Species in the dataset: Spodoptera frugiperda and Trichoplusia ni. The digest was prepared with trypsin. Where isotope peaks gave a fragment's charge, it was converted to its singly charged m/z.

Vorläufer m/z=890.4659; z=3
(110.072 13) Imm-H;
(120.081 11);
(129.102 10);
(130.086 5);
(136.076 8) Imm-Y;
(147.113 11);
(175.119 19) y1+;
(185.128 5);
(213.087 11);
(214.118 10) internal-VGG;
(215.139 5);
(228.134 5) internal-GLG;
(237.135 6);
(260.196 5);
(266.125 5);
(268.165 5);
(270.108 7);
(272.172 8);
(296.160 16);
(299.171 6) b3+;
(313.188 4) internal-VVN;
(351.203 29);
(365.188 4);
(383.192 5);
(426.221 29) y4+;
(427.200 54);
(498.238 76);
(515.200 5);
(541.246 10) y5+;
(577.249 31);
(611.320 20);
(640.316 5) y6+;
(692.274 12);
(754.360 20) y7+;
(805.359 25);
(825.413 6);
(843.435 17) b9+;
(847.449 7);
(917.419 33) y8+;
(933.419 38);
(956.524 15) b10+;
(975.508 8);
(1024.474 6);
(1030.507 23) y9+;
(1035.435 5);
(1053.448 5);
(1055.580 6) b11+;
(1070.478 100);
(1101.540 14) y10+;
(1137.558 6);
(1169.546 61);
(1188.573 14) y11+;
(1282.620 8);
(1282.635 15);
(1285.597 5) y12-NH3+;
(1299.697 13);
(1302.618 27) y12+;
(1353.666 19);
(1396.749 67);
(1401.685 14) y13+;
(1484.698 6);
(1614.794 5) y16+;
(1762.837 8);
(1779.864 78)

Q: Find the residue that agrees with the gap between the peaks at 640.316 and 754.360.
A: A residue mass of 114.043, that of asparagine (N), matches the observed gap of 114.044.

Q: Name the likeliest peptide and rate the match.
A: IGQM[+15.9949]GLGVALVGGVVNSALYNVDGGHR
Conf.: 0.99

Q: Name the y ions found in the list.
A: y1, y4, y5, y6, y7, y8, y9, y10, y11, y12, y13 and y16.

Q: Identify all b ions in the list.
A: b3, b9, b10 and b11.

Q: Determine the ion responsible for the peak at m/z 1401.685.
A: Ion y13+ is the peak at m/z 1401.685: the last 13 residues (VNSALYNVDGGHR), charge 1+.

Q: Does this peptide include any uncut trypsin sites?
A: Missed cleavages: none.